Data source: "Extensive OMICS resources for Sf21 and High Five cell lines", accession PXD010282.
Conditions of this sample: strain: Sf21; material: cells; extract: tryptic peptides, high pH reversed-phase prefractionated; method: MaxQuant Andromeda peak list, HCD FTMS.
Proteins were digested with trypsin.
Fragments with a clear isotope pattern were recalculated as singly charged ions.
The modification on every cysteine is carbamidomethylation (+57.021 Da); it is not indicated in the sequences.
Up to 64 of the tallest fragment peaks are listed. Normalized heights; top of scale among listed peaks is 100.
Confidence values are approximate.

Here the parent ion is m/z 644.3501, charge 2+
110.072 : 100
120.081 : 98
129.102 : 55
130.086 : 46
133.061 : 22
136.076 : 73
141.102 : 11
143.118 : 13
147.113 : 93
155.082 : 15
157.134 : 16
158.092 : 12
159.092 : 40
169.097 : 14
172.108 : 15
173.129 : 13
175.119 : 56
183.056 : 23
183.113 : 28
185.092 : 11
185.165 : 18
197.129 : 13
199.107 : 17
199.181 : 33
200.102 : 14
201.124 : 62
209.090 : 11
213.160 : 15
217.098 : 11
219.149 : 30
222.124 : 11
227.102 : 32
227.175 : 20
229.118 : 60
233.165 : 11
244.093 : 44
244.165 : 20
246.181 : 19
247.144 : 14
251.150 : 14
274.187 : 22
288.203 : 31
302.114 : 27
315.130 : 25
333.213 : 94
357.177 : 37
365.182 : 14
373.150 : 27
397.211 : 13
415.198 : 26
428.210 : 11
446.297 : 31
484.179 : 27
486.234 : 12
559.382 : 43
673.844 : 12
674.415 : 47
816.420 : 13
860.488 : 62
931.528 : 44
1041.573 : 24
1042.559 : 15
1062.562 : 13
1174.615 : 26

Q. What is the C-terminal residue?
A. K, lysine.

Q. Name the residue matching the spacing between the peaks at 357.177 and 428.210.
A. Taking the difference yields 71.033, in agreement with alanine (A), residue mass 71.037.

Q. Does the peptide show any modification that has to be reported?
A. Negative.

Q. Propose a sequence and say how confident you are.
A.
- IDQAWDLISVK (0.99)

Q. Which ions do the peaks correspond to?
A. 147.113 y1, 246.181 y2, 333.213 y3, 446.297 y4, 559.382 y5, 674.415 y6, 860.488 y7, 931.528 y8, 1174.615 y10, 229.118 b2, 357.177 b3, 428.210 b4, 129.102 y1-H2O, 130.086 y1-NH3, 1041.573 y9-H2O, 1042.559 y9-NH3, 201.124 a2, 315.130 int. DQA, 373.150 int. AWD, 415.198 int. WDL, 486.234 int. AWDL, 159.092 immonium W